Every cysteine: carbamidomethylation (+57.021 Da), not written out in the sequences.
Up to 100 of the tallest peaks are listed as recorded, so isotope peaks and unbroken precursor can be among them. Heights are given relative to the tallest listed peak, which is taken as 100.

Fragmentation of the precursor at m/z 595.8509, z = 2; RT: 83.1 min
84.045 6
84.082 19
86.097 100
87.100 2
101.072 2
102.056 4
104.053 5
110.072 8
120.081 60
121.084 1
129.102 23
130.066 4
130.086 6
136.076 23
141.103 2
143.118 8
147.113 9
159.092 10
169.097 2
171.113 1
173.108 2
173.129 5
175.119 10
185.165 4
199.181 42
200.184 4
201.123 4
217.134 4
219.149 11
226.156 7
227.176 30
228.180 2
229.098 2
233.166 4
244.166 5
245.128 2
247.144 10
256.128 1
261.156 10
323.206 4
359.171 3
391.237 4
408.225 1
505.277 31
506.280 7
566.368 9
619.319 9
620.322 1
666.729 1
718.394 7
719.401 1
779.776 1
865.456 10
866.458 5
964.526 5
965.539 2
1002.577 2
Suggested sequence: LLVFVNPFGGK
Assignment confidence: 99%
Could also be: none
Mass error: +1.1 ppm
Share of listed intensity explained: 75%
Bond coverage: 8 of 10
Precursor neutral mass: 1189.687 Da
What each peak is:
mz,ion
147.11,y1
261.16,y3
408.23,y4
505.28,y5
619.32,y6
718.39,y7
865.46,y8
964.53,y9
227.18,b2
129.10,y1-H2O
130.09,y1-NH3
199.18,a2
217.13,internal-PF-CO
219.15,internal-VF-CO
245.13,internal-PF
247.14,internal-VF
359.17,internal-NPF
84.08,imm K-NH3
86.10,imm L/I
120.08,imm F
87.10,imm L/I isotope
121.08,imm F isotope
200.18,a2 isotope
228.18,b2 isotope
506.28,y5 isotope
620.32,y6 isotope
719.40,y7 isotope
866.46,y8 isotope

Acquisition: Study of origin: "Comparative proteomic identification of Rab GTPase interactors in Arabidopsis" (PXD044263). The sample material stems from Arabidopsis thaliana. Conditions of this sample: strain: Col-0; material: roots; treatment: naphthyl acetic acid; dose: 5 µM; time: 3 days after treatment (17 days growth); medium: 0.3x Murashige and Skoog, 1% sucrose, liquid; extract: anti-GFP co-immunoprecipitation of crosslinked microsomes. Proteins were cut into peptides with trypsin. Instrument | Q Exactive.